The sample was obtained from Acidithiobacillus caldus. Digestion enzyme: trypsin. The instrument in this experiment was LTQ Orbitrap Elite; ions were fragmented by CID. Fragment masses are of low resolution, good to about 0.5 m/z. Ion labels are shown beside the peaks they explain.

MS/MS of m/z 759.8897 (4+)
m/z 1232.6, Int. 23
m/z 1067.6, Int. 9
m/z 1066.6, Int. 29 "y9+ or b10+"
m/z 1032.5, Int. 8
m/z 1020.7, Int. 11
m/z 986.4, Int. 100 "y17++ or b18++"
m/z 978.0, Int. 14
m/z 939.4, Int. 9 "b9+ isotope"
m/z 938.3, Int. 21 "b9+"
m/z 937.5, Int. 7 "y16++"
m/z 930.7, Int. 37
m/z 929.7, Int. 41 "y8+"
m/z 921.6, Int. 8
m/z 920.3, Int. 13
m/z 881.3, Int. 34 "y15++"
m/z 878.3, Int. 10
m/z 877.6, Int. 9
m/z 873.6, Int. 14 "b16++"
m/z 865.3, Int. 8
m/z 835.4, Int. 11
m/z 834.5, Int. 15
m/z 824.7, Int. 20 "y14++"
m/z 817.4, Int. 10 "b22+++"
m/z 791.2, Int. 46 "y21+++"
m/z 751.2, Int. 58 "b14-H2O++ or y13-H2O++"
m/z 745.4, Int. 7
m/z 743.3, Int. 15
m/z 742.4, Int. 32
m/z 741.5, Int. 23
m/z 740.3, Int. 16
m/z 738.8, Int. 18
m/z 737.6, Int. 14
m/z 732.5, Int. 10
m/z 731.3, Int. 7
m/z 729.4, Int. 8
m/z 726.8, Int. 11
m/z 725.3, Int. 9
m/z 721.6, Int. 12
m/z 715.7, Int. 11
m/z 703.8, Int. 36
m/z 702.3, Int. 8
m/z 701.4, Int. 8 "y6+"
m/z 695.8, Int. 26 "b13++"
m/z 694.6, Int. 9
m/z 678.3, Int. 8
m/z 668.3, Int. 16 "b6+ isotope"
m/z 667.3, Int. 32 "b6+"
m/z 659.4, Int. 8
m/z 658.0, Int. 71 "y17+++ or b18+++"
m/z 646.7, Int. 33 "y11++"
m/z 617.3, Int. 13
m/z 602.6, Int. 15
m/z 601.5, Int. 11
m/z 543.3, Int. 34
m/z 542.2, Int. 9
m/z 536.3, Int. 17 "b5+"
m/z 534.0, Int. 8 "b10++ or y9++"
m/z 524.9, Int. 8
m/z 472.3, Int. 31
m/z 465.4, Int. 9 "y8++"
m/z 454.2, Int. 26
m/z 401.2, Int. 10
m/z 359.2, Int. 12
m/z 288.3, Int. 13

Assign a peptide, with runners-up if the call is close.
1) (pyro)-QTGHEMPSSKPILEINPQHPMLAQIEK: 0.99

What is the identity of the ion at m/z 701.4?
You are looking at y6+ at m/z 701.4, which corresponds to the last 6 residues (LAQIEK), charge 1+.

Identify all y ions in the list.
y6, y8, y11, y14, y15, y16 and y21.

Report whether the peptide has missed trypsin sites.
Count: 0.